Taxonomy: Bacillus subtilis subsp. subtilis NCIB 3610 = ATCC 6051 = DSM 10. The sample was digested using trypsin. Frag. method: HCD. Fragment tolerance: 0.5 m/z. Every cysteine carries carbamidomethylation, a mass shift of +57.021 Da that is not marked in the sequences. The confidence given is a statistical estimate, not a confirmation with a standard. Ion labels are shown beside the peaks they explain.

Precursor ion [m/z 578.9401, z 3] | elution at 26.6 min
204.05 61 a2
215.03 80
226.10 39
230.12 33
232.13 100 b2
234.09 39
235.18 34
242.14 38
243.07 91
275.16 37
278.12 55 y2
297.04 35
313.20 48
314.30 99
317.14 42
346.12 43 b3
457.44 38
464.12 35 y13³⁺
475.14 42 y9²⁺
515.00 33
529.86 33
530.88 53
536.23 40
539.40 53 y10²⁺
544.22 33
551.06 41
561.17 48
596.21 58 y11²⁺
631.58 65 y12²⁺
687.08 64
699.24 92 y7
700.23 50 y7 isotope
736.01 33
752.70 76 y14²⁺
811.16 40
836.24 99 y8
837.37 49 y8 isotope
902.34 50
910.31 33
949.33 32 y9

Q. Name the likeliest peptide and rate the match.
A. ACNQAIQIHGGSGYMK, very high, 99%

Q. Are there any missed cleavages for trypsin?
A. Count: 0.

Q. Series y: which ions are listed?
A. y2, y7, y8, y9, y10, y11, y12, y13 and y14.